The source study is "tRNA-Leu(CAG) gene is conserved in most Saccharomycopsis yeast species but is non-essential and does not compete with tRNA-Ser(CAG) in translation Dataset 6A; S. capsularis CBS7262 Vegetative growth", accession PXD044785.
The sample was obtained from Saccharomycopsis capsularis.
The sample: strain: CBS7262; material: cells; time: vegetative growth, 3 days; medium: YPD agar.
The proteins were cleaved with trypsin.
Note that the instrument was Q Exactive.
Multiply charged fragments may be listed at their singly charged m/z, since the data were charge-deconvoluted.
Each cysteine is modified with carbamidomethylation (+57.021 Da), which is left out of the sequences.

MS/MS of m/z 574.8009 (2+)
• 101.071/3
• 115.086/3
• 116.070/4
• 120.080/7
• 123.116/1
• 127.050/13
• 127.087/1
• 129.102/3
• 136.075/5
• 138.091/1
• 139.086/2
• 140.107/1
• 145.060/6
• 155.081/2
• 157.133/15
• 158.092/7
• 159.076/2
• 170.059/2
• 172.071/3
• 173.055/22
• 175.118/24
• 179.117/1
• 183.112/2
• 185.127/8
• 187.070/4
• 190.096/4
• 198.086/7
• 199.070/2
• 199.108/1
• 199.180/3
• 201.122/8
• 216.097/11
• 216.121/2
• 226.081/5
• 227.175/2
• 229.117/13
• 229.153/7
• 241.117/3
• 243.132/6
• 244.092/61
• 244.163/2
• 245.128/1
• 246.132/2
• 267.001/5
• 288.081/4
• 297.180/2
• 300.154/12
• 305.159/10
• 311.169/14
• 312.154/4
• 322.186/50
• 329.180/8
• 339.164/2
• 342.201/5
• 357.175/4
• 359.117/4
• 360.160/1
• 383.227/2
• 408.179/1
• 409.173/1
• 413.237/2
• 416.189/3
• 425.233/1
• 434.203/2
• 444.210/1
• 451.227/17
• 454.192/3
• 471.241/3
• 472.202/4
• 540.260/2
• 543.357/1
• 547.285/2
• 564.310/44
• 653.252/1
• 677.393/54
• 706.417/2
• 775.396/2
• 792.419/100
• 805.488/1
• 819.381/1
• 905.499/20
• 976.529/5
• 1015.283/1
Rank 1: VEQDLELFR (confidence 70%)
Assignments:
175.118 y1
322.186 y2
564.310 y4
677.393 y5
792.419 y6
229.117 b2
357.175 b3
472.202 b4
158.092 y1-NH3
305.159 y2-NH3
547.285 y4-NH3
775.396 y6-NH3
339.164 b3-H2O
454.192 b4-H2O
201.122 a2
329.180 a3
444.210 a4
216.097 int QD-CO
243.132 int LE
244.092 int QD
471.241 int DLEL
101.071 immonium Q
120.080 immonium F